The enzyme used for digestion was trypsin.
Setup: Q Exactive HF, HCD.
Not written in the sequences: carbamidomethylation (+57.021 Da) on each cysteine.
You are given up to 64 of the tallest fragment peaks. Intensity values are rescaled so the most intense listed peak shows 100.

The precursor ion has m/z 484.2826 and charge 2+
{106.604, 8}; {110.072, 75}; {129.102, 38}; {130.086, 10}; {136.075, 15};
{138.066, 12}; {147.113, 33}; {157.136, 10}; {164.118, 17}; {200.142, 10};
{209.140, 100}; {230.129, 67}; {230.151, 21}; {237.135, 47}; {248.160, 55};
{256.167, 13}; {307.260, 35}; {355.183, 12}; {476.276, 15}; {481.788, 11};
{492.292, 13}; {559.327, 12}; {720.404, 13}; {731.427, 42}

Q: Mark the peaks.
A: 209.140 = a2; 110.072 = Imm-H; 230.129 = y4-NH3++; 248.160 = y2; 237.135 = b2; 731.427 = y7; 129.102 = y1-H2O; 147.113 = y1; 230.151 = y2-H2O; 476.276 = y4; 720.404 = b7; 256.167 = int AIA; 492.292 = b5; 130.086 = y1-NH3

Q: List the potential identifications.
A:
  HVAIALDTK (0.98)